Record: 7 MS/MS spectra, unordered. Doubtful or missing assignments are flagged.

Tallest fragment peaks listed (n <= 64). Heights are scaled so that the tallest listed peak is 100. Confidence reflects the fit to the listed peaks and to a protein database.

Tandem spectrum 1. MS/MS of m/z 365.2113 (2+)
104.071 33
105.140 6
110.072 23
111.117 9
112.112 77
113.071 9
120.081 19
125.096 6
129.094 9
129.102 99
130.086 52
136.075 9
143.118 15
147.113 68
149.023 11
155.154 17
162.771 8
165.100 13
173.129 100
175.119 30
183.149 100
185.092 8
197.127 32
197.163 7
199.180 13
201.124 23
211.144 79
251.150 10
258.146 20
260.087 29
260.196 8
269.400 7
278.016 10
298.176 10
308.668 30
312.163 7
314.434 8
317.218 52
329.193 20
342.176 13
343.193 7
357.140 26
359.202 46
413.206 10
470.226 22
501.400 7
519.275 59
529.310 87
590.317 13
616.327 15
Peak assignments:
112.11	a1
129.10	y1-H2O
130.09	y1-NH3
147.11	y1
183.15	a2
211.14	b2
260.09	int. SDG
260.20	y2
298.18	b3
317.22	y3
413.21	b4
470.23	b5
519.28	y5
590.32	y6
Putative peptide: (+26)-IASDGLK
Estimated confidence: 80%
Not ruled out: other [20%]
Measured neutral mass: 728.408 Da

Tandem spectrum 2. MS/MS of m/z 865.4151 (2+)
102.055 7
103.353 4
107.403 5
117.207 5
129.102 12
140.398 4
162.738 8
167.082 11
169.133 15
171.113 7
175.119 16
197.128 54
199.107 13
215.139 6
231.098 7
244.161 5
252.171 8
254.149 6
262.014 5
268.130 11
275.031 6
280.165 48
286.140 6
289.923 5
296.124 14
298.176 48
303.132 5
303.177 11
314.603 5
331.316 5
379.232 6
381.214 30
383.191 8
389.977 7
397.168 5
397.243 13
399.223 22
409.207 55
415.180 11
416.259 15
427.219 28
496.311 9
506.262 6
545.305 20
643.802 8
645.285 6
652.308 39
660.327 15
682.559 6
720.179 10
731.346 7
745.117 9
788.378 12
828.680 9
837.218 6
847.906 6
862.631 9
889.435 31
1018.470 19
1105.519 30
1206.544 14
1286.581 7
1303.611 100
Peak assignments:
102.06	imm. E
169.13	a2
171.11	int. PT-CO
175.12	y1
197.13	b2
199.11	int. PT
231.10	int. TE
268.13	int. PTS-H2O
280.17	b3-H2O
286.14	int. PTS
298.18	b3
303.18	y2
399.22	a4
409.21	b4-H2O
415.18	int. EPTS
416.26	y3
427.22	b4
506.26	b5-H2O
545.31	y4
643.80	y11-NH3²⁺
652.31	y11²⁺
660.33	y5
788.38	y6
889.44	y7
1018.47	y8
1105.52	y9
1206.54	y10
1286.58	y11-NH3
1303.61	y11
Putative peptide: (+26)-LGTEPTSETQDELQR
Estimated confidence: 90%
Not ruled out: n/a
Precursor mass error: -0.6 ppm
Intensity explained: 72%
Measured neutral mass: 1728.816 Da
Residues whose order the peaks leave open: L1-G2

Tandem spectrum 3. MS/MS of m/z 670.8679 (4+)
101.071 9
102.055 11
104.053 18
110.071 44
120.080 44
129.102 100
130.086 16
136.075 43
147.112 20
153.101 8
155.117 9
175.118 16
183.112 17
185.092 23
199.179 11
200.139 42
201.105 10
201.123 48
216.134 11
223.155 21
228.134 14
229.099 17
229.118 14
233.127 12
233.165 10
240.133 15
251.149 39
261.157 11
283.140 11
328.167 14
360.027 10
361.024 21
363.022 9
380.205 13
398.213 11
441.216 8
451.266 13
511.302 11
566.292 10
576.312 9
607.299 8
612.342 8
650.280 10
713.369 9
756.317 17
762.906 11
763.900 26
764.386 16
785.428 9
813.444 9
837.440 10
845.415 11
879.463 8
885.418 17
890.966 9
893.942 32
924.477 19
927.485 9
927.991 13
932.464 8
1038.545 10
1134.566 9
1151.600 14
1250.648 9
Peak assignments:
104.05	imm. M
110.07	imm. H
120.08	imm. F
136.08	imm. Y
175.12	y1
223.16	a2
251.15	b2
328.17	int. PMV
380.21	b3-H2O
398.21	b3
451.27	y3
511.30	b4
566.29	y4
576.31	y9²⁺
612.34	b5
763.90	y12²⁺
813.44	y13²⁺
837.44	y6
924.48	y7
927.49	y15²⁺
927.99	y15²⁺ 13C
1038.55	b9-NH3
1134.57	y9-NH3
1151.60	y9
1250.65	y10
Putative peptide: HLFLTSKPMVYLVNLSE(me)KDYIR
Estimated confidence: 55%
Not ruled out: HLFLTSKPMVYLVNLSEK(me)DYIR [30%]
Same sequence; the site is what is uncertain.
Measured neutral mass: 2679.442 Da

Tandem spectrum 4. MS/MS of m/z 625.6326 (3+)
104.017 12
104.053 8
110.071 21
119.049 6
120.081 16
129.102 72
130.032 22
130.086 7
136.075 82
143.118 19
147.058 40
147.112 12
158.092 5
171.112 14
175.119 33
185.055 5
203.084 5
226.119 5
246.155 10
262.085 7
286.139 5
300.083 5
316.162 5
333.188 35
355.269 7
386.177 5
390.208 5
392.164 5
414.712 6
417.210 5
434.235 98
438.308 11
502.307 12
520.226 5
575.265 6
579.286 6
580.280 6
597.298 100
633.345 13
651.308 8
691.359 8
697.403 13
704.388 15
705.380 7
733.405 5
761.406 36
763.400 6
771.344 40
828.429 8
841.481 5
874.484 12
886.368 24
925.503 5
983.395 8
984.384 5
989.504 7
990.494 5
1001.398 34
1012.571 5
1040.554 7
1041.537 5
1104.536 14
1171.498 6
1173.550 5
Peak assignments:
104.05	imm. M
136.08	imm. Y
143.12	int. GI-CO
158.09	y1-NH3
171.11	int. GI
175.12	y1
203.08	int. MA
246.16	y2
286.14	int. GID
316.16	y3-NH3
333.19	y3
355.27	b3
386.18	y6²⁺
392.16	int. LM(ox)M
417.21	y4-NH3
434.24	y4
438.31	b4-CH4SO
502.31	b4
579.29	y5-H2O
580.28	y5-NH3
597.30	y5
633.35	b5
697.40	b7-CH4SO
704.39	b6
733.41	a7
761.41	b7
771.34	y6
874.48	b8
886.37	y7
983.40	y8-H2O
984.38	y8-NH3
989.50	b9
1001.40	y8
1104.54	b10
1171.50	y10
Putative peptide: KLLM(ox)MAGIDDC(pam)YTSAR
Estimated confidence: 85%
Not ruled out: other [15%]
Precursor mass error: +1.2 ppm
Intensity explained: 68%
Measured neutral mass: 1873.876 Da
Residues whose order the peaks leave open: K1-L3

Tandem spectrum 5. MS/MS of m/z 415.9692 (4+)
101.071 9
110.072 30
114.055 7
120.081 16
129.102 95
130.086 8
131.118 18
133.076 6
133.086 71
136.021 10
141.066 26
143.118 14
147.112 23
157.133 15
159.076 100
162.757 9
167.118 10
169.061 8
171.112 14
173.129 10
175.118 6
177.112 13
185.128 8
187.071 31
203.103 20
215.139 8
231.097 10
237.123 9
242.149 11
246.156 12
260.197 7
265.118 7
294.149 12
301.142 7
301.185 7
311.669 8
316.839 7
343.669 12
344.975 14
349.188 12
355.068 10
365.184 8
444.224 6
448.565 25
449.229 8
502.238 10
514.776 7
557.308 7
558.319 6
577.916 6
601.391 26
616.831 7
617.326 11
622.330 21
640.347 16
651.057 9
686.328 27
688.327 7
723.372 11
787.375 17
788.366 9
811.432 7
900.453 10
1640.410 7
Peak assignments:
101.07	imm. Q
110.07	imm. H
120.08	imm. F
129.10	y1-H2O
130.09	y1-NH3
147.11	y1
159.08	a2
169.06	b2-H2O
187.07	b2
294.15	y2
301.19	y3-CH4SO
311.67	y6-CH4SO²⁺
343.67	y6²⁺
365.18	y3
502.24	y4
514.78	y9²⁺
616.83	y11²⁺
622.33	y6-CH4SO
686.33	y6
723.37	y7-CH4SO
787.38	y7
900.45	y8
Putative peptide: DALQGFKITPSHAM(ox)K isolated at M+1
Estimated confidence: 98%
Not ruled out: n/a
Intensity explained: 48%
Measured neutral mass: 1659.848 Da (M+1 peak)
Residues whose order the peaks leave open: D1-A2, L3-Q4, G5-F6, P10-S11

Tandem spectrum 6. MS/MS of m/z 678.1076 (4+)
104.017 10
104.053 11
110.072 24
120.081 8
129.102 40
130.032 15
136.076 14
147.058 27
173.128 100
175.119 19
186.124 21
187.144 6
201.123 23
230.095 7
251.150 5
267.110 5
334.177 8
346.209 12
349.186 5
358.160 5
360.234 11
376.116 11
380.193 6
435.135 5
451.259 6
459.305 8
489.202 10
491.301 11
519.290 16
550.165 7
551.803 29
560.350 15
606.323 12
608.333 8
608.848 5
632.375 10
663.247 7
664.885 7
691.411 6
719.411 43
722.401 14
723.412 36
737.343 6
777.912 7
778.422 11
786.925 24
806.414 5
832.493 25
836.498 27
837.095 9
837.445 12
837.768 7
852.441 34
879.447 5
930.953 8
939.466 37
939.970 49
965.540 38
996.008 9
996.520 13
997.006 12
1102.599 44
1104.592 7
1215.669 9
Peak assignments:
104.05	imm. M
110.07	imm. H
136.08	imm. Y
173.13	a2
175.12	y1
186.12	int. GK
201.12	b2
251.15	int. IH
267.11	int. HE
334.18	int. YGI
349.19	int. GKY
358.16	int. EDL
360.23	y3
376.12	int. MED
380.19	int. IHE
435.14	int. C(pam)ME
459.31	y4
489.20	int. MEDL
550.17	int. C(pam)MED
551.80	y9²⁺
560.35	y5
606.32	b6
664.89	y11²⁺
691.41	a7
719.41	b7
722.40	y12²⁺
723.41	y6
777.91	y13-H2O²⁺
786.93	y13²⁺
832.49	b8
836.50	y7
837.10	y21³⁺
852.44	y14²⁺
930.95	y15-NH3²⁺
939.47	y15²⁺
939.97	y15²⁺ 13C
965.54	y8
996.01	y16²⁺
1102.60	y9
Putative peptide: SLGKYGIIC(pam)MEDLIHEIYTVGKR
Estimated confidence: 90%
Not ruled out: n/a
Precursor mass error: -0.6 ppm
Intensity explained: 74%
Measured neutral mass: 2708.401 Da
Residues whose order the peaks leave open: S1-L2, G3-G6, G21-K22

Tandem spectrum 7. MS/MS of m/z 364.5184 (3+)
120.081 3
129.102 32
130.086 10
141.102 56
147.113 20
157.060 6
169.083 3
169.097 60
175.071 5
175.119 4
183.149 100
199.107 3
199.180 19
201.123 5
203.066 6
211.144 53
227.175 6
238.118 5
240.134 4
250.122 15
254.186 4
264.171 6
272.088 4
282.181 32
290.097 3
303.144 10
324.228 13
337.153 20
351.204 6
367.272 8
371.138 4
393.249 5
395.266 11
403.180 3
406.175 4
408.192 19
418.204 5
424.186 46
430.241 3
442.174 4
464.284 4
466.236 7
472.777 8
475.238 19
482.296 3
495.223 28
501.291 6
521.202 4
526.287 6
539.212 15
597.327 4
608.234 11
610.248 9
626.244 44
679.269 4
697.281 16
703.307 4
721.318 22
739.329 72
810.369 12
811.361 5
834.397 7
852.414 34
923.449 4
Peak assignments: -
Putative peptide: none found
Measured neutral mass: 1090.533 Da

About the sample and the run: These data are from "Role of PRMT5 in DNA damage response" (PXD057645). Sample origin: Homo sapiens. The study examines PRMT5, a symmetric arginine dimethyltransferase, and its interacting nuclear and mitochondrial proteins in human cells, and evaluates arginine methylation of these partners. Sample conditions: treatment: untreated. Proteins were digested with trypsin. The measurements used Orbitrap Exploris 240 as the mass spectrometer and HCD for fragmentation.